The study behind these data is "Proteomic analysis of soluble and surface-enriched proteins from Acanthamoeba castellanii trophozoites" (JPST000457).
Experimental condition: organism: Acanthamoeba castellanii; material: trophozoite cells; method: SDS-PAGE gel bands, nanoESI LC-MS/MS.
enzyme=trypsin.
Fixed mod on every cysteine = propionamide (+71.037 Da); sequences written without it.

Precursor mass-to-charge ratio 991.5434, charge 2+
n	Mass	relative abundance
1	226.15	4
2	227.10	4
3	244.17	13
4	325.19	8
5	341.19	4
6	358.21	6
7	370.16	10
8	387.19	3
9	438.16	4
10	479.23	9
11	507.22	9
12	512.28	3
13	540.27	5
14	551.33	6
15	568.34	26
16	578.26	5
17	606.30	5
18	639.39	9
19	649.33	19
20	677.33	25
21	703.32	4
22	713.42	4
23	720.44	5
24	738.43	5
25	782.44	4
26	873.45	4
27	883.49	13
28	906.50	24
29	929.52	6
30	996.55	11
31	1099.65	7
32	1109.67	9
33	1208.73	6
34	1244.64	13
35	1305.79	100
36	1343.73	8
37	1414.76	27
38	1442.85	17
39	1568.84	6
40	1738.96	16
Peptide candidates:
  VAPEE(me)HPVLLTE(me)APLNPK: 35%
  VAPE(me)EHPVLLTE(me)APLNPK: 35%
  VAPEE(me)HPVILTE(me)APLNPK: 15%
What each peak is (first sequence): 226.15 y2-18, 244.17 y2, 325.19 internal-PLN, 341.19 y3-17, 358.21 y3, 507.22 internal-PEE(me)H, 512.28 a5, 540.27 b5, 551.33 y5-17, 568.34 y5, 639.39 y6, 649.33 a6, 677.33 b6, 713.42 y13-17^2, 782.44 y7, 873.45 b8, 883.49 y8, 906.50 y16^2, 996.55 y9, 1099.65 b10, 1109.67 y10, 1208.73 y11, 1305.79 y12, 1343.73 b12, 1414.76 b13, 1442.85 y13, 1568.84 y14-17, 1738.96 b16